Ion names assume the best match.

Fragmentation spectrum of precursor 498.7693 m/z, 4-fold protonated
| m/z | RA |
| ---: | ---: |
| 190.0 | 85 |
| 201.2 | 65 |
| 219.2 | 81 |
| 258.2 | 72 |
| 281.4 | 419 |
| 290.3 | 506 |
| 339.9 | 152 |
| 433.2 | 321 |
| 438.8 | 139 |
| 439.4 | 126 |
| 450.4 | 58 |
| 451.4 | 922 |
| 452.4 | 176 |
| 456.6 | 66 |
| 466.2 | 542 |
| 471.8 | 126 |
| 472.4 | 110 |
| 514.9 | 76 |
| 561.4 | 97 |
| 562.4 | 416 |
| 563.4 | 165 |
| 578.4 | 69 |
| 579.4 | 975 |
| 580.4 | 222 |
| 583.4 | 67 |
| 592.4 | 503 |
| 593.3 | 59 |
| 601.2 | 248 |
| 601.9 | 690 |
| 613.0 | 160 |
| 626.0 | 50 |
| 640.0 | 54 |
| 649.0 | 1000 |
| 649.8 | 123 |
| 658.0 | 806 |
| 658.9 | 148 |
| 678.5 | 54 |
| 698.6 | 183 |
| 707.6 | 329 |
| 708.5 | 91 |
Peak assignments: 451.4 (y1) | 579.4 (y2) | 290.3 (y2++) | 678.5 (y3) | 339.9 (y3++) | 190.0 (b1) | 601.2 (b7++) | 658.0 (b8++) | 707.6 (b9++) | 561.4 (y2-H2O) | 592.4 (b7-H2O++) | 649.0 (b8-H2O++) | 698.6 (b9-H2O++) | 452.4 (y1 13C) | 580.4 (y2 13C)
Peptide matches:
  [+42.0106]-M[+15.9949]TM[+15.9949]DK[+304.2054]SELVQK[+304.2054] (high)
Modifications: acetylation on the N-terminus, oxidation on M1, oxidation on M3, an iTRAQ 8-plex tag on K5 and an iTRAQ 8-plex tag on K11
Mass error: -2.4 ppm
Share of listed intensity explained: 59%
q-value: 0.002
Measured neutral mass: 1991.048 Da

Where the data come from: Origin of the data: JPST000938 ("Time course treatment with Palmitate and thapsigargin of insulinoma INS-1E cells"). In terms of species, the sample is from Rattus rattus. The enzyme used for digestion was trypsin. Spectra were recorded on LTQ Orbitrap Velos using CID fragmentation. Fragments were measured at unit resolution, so match them within 0.5 m/z.